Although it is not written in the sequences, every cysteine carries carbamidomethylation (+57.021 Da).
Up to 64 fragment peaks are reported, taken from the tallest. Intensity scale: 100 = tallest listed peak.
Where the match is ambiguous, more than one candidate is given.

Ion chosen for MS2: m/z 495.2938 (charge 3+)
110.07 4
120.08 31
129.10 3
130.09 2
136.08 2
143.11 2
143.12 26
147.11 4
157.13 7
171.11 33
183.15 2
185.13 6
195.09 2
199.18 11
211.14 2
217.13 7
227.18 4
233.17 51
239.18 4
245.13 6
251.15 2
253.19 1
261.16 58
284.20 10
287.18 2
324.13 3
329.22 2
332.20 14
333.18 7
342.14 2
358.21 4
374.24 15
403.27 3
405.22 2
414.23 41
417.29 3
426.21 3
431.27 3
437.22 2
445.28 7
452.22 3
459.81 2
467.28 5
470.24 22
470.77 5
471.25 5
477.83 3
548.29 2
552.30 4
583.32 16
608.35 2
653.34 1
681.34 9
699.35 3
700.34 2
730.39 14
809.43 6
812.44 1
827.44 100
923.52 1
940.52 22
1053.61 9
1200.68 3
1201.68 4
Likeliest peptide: VALFLLPFLHGEK
Probability correct: 99%
Formula: C74H114N16O16
Calculated monoisotopic mass: 1482.8599 Da
Bond coverage: 10 of 12
From protein: DEP domain-containing protein (TGME49_277790, S8G1F7)
Measured neutral mass: 1482.860 Da
Stretches of unproven order: V1-A2, G11-E12
Matched peaks:
147.11  y1
333.18  y3
470.24  y4
583.32  y5
730.39  y6
827.44  y7
414.23  y7^2
940.52  y8
470.77  y8^2
1053.61  y9
1200.68  y10
171.11  b2
284.20  b3
431.27  b4
129.10  y1-18
130.09  y1-17
452.22  y4-18
809.43  y7-18
405.22  y7-18^2
143.12  a2
403.27  a4
157.13  int AL-28
183.15  int LP-28
185.13  int AL
195.09  int HG
199.18  int LL-28
211.14  int LP
217.13  int PF-28
227.18  int LL
233.17  int LF-28
245.13  int PF
251.15  int LH
261.16  int LF
324.13  int HGE
332.20  int ALF
358.21  int LPF
374.24  int LFL
437.22  int LHGE
445.28  int ALFL
552.30  int PFLHG
681.34  int PFLHGE
110.07  imm(H)
120.08  imm(F)

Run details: The sample was taken from Toxoplasma gondii ME49. Sample conditions: strain: ME49; extract: in-gel tryptic digest. Proteins were proteolysed with trypsin. The instrument was Orbitrap Eclipse.